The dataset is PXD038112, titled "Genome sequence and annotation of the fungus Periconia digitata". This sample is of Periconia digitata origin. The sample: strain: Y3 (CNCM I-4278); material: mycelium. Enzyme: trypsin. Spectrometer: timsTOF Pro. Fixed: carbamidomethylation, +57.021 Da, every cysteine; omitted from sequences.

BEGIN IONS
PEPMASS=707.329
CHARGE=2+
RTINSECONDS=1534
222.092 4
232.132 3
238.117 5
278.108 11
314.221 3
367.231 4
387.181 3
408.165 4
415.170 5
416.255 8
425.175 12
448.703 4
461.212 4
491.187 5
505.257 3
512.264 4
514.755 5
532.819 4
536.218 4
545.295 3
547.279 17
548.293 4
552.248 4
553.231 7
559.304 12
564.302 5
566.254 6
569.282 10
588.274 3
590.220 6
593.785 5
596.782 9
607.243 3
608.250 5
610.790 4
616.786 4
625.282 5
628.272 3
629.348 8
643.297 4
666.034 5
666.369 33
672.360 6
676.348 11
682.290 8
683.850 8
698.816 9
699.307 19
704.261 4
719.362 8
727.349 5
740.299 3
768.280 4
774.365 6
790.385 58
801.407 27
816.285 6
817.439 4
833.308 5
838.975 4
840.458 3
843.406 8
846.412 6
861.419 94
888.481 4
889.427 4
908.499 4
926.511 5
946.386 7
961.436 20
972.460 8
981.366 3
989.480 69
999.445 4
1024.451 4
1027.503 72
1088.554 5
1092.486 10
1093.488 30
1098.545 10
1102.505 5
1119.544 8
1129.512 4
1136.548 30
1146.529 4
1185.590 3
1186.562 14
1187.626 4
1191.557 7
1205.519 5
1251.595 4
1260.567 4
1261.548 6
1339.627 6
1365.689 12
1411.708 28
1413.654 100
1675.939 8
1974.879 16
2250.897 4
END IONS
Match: YNFQANEMQLR
Posterior probability: 99%
Runners-up: none close
Modified residues: none
Elemental formula: C61H92N18O19S
Bond coverage: 6 of 10
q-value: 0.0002
Source protein: C2 domain-containing protein (PDIGIT_LOCUS14959, A0A9W4UUL3)
Taxon: Periconia digitata
Precursor neutral mass: 1412.643 Da
Order not fixed by the main ion series: Y1-N2, E7-M8, Q9-R11
Explained peaks:
- b2, 278.108
- y6-NH3(2+), 387.181
- y3, 416.255
- b3, 425.175
- int. NFQA, 461.212
- b4-NH3, 536.218
- b4, 553.231
- b5-NH3, 607.243
- y10-H2O(2+), 616.786
- y5, 676.348
- precursor-NH3(2+), 698.816
- y6, 790.385
- y7-H2O, 843.406
- y7, 861.419
- y8-NH3, 972.460
- b8-NH3, 981.366
- y8, 989.480
- y9-NH3, 1119.544
- y9, 1136.548
- precursor, 1413.654